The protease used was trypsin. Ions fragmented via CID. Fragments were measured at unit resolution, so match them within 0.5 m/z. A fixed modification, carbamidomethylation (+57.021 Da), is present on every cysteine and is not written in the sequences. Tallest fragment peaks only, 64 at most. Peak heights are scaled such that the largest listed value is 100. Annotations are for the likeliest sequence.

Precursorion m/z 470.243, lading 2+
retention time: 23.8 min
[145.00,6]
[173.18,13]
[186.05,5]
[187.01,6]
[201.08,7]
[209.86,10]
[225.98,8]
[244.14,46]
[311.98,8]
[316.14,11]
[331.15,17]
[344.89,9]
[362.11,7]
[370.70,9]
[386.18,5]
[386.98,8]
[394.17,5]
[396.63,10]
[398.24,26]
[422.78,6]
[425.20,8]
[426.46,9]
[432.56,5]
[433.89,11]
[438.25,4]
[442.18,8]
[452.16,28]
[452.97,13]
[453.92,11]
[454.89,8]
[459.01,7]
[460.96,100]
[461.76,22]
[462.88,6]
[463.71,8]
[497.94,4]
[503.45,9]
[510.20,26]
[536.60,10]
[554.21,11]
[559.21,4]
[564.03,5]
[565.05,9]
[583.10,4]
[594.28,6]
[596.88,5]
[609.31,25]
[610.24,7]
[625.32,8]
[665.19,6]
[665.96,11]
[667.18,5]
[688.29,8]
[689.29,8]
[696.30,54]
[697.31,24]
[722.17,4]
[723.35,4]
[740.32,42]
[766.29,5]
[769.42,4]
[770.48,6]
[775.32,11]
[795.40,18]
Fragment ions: b2 at 145.00 | y2-NH3 at 201.08 | b3 at 244.14 | b4 at 331.15 | y7 2+ at 398.24 | prec-H2O 2+ at 460.96 | y4 at 510.20 | b6 at 559.21 | y5 at 609.31 | y5 M+1 at 610.24 | y6 at 696.30 | y6 M+1 at 697.31 | b7 at 722.17 | b8-H2O at 775.32 | y7 at 795.40
First choice: GSVSVEYAK, near certain, 99%
PTMs: none
Elemental formula: C41H66N10O15
Share of listed intensity explained: 46%
Bonds covered: 6 of 8
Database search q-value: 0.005
Cleavage: one end was not made by the enzyme